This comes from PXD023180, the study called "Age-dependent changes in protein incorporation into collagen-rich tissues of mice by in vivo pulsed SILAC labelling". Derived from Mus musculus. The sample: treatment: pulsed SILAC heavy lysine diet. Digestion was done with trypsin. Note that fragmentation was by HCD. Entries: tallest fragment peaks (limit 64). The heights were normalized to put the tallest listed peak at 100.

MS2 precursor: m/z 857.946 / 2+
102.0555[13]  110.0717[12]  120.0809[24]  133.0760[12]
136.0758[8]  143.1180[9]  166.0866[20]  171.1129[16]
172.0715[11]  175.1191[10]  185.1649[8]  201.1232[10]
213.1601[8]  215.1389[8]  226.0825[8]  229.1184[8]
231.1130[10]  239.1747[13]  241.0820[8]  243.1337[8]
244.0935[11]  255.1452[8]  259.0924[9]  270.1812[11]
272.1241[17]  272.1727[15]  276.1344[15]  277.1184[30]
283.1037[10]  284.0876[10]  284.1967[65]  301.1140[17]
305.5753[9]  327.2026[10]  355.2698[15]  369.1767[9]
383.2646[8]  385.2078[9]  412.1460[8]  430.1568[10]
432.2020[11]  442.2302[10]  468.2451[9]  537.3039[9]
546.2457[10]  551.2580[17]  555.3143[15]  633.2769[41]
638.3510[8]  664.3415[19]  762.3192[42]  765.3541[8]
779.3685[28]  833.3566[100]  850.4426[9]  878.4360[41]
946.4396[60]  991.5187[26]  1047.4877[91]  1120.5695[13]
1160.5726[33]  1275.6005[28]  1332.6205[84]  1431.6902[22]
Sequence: LGIVGDLTIAESNC(cam)PR, 0.99
Modified residues: carbamidomethylation on C14
Molecular formula: C72H123N21O25S
Calculated mass: 1713.8720 Da
Matched intensity: 63%
Bonds covered: 14 of 15
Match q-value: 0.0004
Measured neutral mass: 1713.877 Da
Peptide ends: one end was not made by the enzyme
Identified fragments: 175.1191: y1 +R; 272.1727: y2 +P; 432.2020: y3 +C(cam); 546.2457: y4 +N; 633.2769: y5 +S; 762.3192: y6 +E; 833.3566: y7 +A; 946.4396: y8 +I; 1047.4877: y9 +T; 1160.5726: y10 +L; 1275.6005: y11 +D; 1332.6205: y12 +G; 1431.6902: y13 +V; 171.1129: b2 +LG; 284.1967: b3 +I; 383.2646: b4 +V; 555.3143: b6 +GD; 255.1452: y2-NH3; 537.3039: b6-H2O; 143.1180: a2; 355.2698: a4; 185.1649: internal-IV-CO; 201.1232: internal-DL-CO; 213.1601: internal-IV; 215.1389: internal-LT; 229.1184: internal-DL; 270.1812: internal-GIV; 272.1241: internal-VGD; 327.2026: internal-GIVG; 385.2078: internal-IVGD; 102.0555: E immonium